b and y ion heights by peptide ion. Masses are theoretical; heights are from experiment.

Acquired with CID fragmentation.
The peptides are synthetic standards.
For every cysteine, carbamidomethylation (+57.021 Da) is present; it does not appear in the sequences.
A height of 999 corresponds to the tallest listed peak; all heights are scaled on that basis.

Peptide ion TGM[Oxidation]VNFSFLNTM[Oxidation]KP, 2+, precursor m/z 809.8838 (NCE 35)
  [244.1656 74] = y2
  [306.1118 145] = b3
  [391.2010 109] = y3
  [405.1802 204] = b4
  [477.2417 2] = y8^2
  [492.2487 380] = y4
  [519.2231 202] = b5
  [550.7759 1] = y9^2
  [606.2916 897] = y5
  [657.3315 23] = y11^2
  [666.2916 455] = b6
  [719.3756 514] = y6
  [730.8492 143] = y12^2
  [752.3522 262] = b13^2
  [753.3236 212] = b7
  [759.3600 101] = y13^2
  [866.4440 394] = y7
  [900.3920 309] = b8
  [953.4761 999] = y8
  [1013.4761 689] = b9
  [1100.5444 645] = y9
  [1127.5190 368] = b10
  [1214.5874 698] = y10
  [1228.5667 180] = b11
  [1313.6559 356] = y11
  [1375.6021 452] = b12
  [1460.6913 6] = y12
  [1503.6970 74] = b13
  [1517.7126 1] = y13

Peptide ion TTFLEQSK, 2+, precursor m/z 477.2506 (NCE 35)
  [147.1128 5] = y1
  [203.1026 265] = b2
  [234.1448 20] = y2
  [350.1711 54] = b3
  [362.2034 41] = y3
  [376.2029 146] = y6^2
  [426.7267 26] = y7^2
  [463.2551 64] = b4
  [491.2460 173] = y4
  [592.2977 25] = b5
  [604.3301 236] = y5
  [720.3563 16] = b6
  [751.3985 999] = y6
  [807.3883 17] = b7
  [852.4462 15] = y7

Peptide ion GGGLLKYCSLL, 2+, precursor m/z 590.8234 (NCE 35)
  [245.1860 74] = y2
  [285.1557 113] = b4
  [332.2180 52] = y3
  [345.2027 1] = b7^2
  [392.2071 5] = y6^2
  [398.2398 266] = b5
  [425.2180 15] = b8^2
  [468.7340 258] = b9^2
  [492.2487 72] = y4
  [505.2912 14] = y8^2
  [525.2761 999] = b10^2
  [526.3348 119] = b6
  [533.8019 77] = y9^2
  [562.3126 19] = y10^2
  [655.3120 106] = y5
  [689.3981 71] = b7
  [783.4069 300] = y6
  [849.4287 177] = b8
  [896.4910 273] = y7
  [936.4608 266] = b9
  [1009.5751 1] = y8
  [1049.5448 165] = b10
  [1066.5966 10] = y9